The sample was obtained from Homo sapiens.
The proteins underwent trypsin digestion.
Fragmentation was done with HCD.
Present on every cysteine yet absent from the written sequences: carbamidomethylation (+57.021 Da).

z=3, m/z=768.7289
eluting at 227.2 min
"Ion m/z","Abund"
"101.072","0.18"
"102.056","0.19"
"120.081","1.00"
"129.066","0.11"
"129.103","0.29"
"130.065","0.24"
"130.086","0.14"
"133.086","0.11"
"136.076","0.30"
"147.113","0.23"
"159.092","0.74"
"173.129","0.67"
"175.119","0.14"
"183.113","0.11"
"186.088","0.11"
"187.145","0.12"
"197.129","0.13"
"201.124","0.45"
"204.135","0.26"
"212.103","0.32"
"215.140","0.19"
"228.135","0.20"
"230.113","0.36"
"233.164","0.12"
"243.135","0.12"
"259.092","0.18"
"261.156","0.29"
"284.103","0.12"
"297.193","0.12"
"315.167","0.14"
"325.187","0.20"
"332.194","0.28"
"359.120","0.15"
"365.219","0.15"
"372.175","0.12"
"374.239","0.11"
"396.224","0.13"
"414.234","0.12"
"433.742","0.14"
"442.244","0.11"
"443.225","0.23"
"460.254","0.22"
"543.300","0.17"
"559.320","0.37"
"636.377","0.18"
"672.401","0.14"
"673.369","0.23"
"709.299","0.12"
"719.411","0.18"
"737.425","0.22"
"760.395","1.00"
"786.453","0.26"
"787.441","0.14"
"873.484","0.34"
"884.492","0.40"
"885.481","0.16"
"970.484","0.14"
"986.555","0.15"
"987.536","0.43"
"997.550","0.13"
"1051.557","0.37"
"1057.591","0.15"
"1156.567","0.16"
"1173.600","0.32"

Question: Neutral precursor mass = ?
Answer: The m/z less the proton mass (1.00728), all multiplied by 3, is 2303.165 Da.

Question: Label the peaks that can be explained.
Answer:
147.11: y1 +K
204.14: y2 +G
332.19: y3 +Q
460.25: y4 +Q
559.32: y5 +V
673.37: y6 +N
760.40: y7 +S
873.48: y8 +L
987.54: y9 +N
1173.60: y10 +W
129.07: b2 +GA
230.11: b3 +T
414.23: b5 +LA
129.10: y1-H2O
130.09: y1-NH3
315.17: y3-NH3
442.24: y4-H2O
443.23: y4-NH3
970.48: y9-NH3
1156.57: y10-NH3
212.10: b3-H2O
325.19: b4-H2O
396.22: b5-H2O
543.30: b6-H2O
101.07: a2
173.13: LS-CO internal
183.11: LS-H2O internal
186.09: QG internal
187.15: TL-CO internal
197.13: TL-H2O internal
201.12: LS internal
215.14: TL internal
228.14: LN internal
359.12: NDE internal
102.06: immonium E
120.08: immonium F
159.09: immonium W

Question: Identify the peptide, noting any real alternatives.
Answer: GATLAFLNDEVWNLSNVQQGK (firm, 99%)